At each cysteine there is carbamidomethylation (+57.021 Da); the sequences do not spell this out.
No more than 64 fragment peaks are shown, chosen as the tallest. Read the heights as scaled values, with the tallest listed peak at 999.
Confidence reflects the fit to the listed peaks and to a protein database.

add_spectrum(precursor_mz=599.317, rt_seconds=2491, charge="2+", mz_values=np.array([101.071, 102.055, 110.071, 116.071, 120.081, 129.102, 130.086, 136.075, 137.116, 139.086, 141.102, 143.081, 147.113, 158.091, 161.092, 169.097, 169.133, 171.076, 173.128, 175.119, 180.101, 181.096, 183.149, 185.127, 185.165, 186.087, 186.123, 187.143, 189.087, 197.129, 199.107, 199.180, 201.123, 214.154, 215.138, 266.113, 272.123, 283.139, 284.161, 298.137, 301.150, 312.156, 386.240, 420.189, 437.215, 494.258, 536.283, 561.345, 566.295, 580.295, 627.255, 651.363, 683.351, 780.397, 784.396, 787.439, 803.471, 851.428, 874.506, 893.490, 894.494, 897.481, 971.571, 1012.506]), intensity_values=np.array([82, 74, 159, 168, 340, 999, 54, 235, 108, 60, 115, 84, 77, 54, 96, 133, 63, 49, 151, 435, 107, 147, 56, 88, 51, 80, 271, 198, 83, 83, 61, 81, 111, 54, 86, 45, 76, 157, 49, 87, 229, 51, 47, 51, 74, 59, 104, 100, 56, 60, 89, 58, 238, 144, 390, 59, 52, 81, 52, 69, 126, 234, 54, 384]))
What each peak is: imm. F (120.081), y1-NH3 (158.091), b2-NH3 (169.097), y1 (175.119), b2 (186.123), b3-H2O (283.139), b3 (301.150), y3-NH3 (420.189), y3 (437.215), y4 (536.283), y5 (683.351), y6 (784.396), y7 (897.481), y8 (1012.506)
Candidates, best first:
1) GKDLTFVFDR (confidence 0.99)
Mods: none
Molecular formula: C55H84N14O16
Theoretical neutral mass: 1196.6190 Da
Share of listed intensity explained: 37%
Cleavages seen: 7 of 9
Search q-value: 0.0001
Precursor neutral mass: 1196.619 Da
Order taken from the database: G1-K2, F8-D9

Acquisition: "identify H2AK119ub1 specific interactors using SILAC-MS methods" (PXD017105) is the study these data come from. The sample was obtained from Homo sapiens. Sample conditions: strain: HEK293T; material: nuclear extract pull-down; extract: mononucleosome pull-down, in-gel digest; bait: H2AK119ub1 mononucleosome and unmodified H2A mononucleosome mixed. The protease used was trypsin. MS instrument: Q Exactive | fragmentation: HCD.